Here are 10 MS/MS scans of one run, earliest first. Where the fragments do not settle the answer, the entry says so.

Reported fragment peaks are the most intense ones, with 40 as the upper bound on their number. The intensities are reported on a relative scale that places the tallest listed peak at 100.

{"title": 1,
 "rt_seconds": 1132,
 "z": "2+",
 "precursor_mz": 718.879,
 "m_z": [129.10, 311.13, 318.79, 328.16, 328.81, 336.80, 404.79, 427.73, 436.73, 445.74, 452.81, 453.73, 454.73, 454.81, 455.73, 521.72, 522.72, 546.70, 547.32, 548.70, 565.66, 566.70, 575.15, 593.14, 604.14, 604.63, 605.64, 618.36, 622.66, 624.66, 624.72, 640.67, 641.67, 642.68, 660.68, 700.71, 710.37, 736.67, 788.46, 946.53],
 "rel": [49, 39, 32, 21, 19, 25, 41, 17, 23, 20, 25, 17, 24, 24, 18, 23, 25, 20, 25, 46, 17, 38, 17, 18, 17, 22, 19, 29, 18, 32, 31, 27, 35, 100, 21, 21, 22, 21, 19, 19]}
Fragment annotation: y6 (547.32), y7 (618.36), y9 (788.46), y11 (946.53), b3 (328.16), b3-17 (311.13), precursor-17^2 (710.37)
Leading candidate: QAQYSAAVAKGKSAG
Match probability: 0.90
Theoretical neutral mass: 1435.7419 Da

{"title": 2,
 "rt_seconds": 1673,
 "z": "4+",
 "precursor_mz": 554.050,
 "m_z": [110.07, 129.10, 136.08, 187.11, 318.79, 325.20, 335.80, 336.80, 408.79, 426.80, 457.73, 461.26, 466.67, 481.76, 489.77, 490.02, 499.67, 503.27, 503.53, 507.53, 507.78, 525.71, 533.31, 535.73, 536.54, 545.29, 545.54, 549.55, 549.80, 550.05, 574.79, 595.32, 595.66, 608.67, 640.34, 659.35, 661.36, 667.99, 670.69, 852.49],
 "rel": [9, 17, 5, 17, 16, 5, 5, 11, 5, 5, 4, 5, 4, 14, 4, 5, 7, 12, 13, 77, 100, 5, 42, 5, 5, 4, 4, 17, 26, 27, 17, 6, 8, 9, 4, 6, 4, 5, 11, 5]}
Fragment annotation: y2 (187.11), y6 (640.34), y8 (852.49), y10^2 (533.31), y12^2 (659.35), y17^4 (507.53), b9^2 (574.79), precursor-18^4 (549.55), precursor-17^4 (549.80), int(ARP) (325.20), Imm-H (110.07), y17^4+i (507.78), precursor-17^4+i (550.05)
Leading candidate: ADHRFLRHDGRLVARPEPA
Match probability: 0.90
Theoretical neutral mass: 2212.1726 Da

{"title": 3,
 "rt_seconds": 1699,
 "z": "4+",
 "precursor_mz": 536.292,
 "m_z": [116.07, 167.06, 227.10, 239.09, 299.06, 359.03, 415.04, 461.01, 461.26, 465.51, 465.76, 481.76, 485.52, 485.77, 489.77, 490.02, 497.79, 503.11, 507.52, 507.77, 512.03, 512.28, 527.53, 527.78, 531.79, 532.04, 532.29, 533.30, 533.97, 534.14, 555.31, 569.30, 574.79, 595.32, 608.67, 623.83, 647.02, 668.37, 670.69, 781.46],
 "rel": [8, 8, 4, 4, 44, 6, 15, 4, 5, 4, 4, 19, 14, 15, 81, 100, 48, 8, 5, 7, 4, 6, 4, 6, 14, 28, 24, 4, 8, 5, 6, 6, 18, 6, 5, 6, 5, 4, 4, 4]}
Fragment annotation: y1 (116.07), y5 (569.30), y6 (668.37), y7 (781.46), y9^2 (497.79), y10^2 (555.31), y11^2 (623.83), y16^4 (489.77), b9^2 (574.79), y2-18 (227.10), precursor-18^4 (531.79), precursor-17^4 (532.04), y16^4+i (490.02), precursor-17^4+i (532.29)
Leading candidate: ADHRFLRHDGRLVARPEP
Match probability: 0.90
Theoretical neutral mass: 2141.1355 Da

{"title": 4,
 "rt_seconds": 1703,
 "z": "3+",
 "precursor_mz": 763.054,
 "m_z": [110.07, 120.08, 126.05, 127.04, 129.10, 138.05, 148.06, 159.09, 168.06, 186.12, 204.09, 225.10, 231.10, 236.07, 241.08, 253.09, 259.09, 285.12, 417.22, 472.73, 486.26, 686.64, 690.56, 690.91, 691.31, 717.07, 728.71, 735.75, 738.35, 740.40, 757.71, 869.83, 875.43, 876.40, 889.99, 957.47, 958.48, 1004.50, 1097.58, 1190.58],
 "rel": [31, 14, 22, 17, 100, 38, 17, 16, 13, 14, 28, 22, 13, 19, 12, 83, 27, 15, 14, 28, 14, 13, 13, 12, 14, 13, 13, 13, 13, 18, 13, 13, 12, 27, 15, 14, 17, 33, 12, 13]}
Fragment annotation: y1 (148.06), y8 (876.40), y9 (1004.50), y10 (1190.58), b2 (253.09), b7 (738.35), b10 (1097.58), y2-18 (259.09), b8-18^2 (417.22), a2 (225.10), Imm-H (110.07), Imm-F (120.08), Imm-W (159.09)
Leading candidate: DHGKDGKIFVWKGKQANTEE
Match probability: 0.90
Theoretical neutral mass: 2286.1393 Da

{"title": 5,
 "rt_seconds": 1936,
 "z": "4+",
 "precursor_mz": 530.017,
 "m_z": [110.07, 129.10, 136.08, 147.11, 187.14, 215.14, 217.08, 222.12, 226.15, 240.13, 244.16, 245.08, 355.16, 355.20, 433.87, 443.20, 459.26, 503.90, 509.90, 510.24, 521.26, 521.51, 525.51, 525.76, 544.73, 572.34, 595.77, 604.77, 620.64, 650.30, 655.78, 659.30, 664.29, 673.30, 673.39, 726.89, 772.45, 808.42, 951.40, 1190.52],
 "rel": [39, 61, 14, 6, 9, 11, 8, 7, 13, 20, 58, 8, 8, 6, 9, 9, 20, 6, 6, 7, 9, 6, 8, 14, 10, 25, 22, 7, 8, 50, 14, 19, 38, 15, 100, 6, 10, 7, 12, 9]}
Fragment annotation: y1 (147.11), y2 (244.16), y4 (459.26), y5 (572.34), y6 (673.39), y7 (772.45), y13^2 (726.89), y14^2 (808.42), y16^3 (620.64), b10^2 (604.77), b11^2 (673.30), y1-18 (129.10), y2-18 (226.15), y3-17 (355.20), b2-18 (240.13), b3-18 (355.16), b10-18 (1190.52), b10-18^2 (595.77), b11-18^2 (664.29), precursor-18^4 (525.51), precursor-17^4 (525.76), int(TL-28) (187.14), int(TL) (215.14), int(DE-28) (217.08), int(DE) (245.08), Imm-H (110.07), Imm-Y (136.08)
Leading candidate: EKDEYACRVNHVTLSQPK
Match probability: 0.99
Theoretical neutral mass: 2116.0371 Da

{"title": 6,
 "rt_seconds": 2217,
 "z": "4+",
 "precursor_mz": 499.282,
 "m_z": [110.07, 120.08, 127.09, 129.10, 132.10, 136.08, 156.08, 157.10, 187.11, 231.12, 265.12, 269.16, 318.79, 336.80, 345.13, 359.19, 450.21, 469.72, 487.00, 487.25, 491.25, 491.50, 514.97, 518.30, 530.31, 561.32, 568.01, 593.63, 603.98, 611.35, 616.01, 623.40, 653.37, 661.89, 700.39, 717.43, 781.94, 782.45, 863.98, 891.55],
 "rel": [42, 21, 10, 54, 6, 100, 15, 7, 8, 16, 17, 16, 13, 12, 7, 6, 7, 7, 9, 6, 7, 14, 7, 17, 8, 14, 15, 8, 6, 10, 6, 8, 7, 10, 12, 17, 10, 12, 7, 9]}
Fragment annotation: y1 (132.10), y2 (269.16), y8 (891.55), y14^3 (568.01), a2 (265.12), int(PGRLAK) (623.40), Imm-H (110.07), Imm-Y (136.08)
Leading candidate: YEHRIYLQPGRLAKHL
Match probability: 0.90
Theoretical neutral mass: 1993.1010 Da

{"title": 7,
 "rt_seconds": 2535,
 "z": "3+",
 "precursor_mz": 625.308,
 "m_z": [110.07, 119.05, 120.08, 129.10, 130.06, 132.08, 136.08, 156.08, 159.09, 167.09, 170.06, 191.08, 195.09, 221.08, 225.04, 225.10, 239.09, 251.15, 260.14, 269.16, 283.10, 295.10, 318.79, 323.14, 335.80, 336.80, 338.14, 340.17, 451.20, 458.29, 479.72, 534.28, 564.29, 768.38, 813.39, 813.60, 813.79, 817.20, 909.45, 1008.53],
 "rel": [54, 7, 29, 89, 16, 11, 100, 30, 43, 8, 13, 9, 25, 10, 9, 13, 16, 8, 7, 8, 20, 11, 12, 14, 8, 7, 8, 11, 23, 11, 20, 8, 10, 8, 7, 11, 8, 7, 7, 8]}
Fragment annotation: y1 (156.08), y2 (269.16), y4 (534.28), y2-18 (251.15), b3-17 (283.10), Imm-H (110.07), Imm-F (120.08)
Leading candidate: QGNMFGTKFETVHQIH
Match probability: 0.55

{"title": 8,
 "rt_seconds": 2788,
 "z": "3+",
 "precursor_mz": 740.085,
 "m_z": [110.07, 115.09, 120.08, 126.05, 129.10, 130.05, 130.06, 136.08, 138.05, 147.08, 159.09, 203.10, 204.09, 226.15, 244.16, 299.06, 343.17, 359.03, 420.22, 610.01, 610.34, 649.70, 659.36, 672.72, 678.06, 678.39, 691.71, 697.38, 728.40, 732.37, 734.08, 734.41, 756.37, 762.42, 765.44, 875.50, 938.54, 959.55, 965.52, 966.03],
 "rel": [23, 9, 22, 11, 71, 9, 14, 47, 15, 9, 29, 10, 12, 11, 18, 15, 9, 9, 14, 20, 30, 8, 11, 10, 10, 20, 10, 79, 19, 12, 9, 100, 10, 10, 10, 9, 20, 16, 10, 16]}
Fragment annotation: y2 (244.16), y6 (762.42), y7 (875.50), y13^2 (765.44), y16^2 (938.54), y17^3 (678.06), b3 (343.17), y1-18 (129.10), y2-18 (226.15), precursor-18^3 (734.08), precursor-17^3 (734.41), Imm-F (120.08), Imm-W (159.09), y17^3+i (678.39)
Leading candidate: GERAFKAWAVARLSQRFPK
Match probability: 0.90
Theoretical neutral mass: 2217.2283 Da

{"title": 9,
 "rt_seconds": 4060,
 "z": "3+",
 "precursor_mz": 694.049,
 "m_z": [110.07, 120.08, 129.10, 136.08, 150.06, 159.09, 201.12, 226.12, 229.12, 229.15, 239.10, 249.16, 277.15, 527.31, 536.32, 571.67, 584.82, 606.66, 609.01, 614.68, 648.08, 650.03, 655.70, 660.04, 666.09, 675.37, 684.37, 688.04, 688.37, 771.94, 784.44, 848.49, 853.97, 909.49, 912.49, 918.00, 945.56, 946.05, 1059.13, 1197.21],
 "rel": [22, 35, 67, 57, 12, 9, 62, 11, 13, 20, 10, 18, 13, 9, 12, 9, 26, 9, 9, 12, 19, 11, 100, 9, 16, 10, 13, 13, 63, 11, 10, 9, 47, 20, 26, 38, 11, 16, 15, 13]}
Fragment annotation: y2 (239.10), y7 (912.49), y11^2 (684.37), y16^3 (655.70), b2 (229.12), b9^2 (527.31), b10^2 (584.82), y11-18^2 (675.37), y14-17^2 (853.97), y15-17^2 (918.00), b14-17^2 (848.49), a2 (201.12), precursor-18^3 (688.04), precursor-17^3 (688.37), Imm-F (120.08), Imm-Y (136.08)
Leading candidate: DLQSIRALRDFLRKEYG
Match probability: 0.90
Theoretical neutral mass: 2079.1225 Da

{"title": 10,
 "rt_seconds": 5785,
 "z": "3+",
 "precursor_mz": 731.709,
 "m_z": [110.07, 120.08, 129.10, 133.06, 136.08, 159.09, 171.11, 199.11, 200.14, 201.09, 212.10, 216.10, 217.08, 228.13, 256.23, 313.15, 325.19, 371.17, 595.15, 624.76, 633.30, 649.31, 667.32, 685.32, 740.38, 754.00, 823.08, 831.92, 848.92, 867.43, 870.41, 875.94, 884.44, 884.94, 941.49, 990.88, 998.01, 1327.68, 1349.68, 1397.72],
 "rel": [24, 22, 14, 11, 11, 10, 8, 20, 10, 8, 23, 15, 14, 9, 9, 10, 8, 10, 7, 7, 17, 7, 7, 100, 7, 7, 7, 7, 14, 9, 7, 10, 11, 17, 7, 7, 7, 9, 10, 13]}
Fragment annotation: y3 (371.17), y11 (1349.68), y14^2 (848.92), y15^2 (884.44), y17^2 (998.01), b2 (199.11), b3 (313.15), y2-18 (216.10), y2-17 (217.08), y15-17^2 (875.94), a2 (171.11), int(PNL) (325.19), Imm-H (110.07), Imm-F (120.08), Imm-Y (136.08), y15^2+i (884.94)
Leading candidate: TPNLAEFAFSLYRQLAHQS
Match probability: 0.90
Theoretical neutral mass: 2192.1015 Da

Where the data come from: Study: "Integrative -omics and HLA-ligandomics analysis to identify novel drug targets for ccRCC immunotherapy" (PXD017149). The biological source of the sample is Homo sapiens. HLA ligandomics of clear cell renal cell carcinoma tumors, paired non-tumor kidney tissue and benign tissues was used to find tumor-exclusive HLA-presented peptides. These were intersected with ccRCC-enriched pathway genes from transcriptomics to propose immunotherapy targets. HLA class I (W6/32) and class II (Tü39, L243) peptide complexes immunoaffinity purified from tissue; peptides analysed by reversed-phase nanoLC-MS/MS on LTQ Orbitrap, five technical replicates per sample; Proteome Discoverer search, unspecific cleavage, 5% FDR. Sample conditions: material: tumor tissue; clinical group: clear cell renal cell carcinoma; extract: HLA class II peptides (Tü39 and L243 immunoprecipitation). Peptides analyzed as is, no protease digest. Spectra were recorded on LTQ Orbitrap using HCD fragmentation.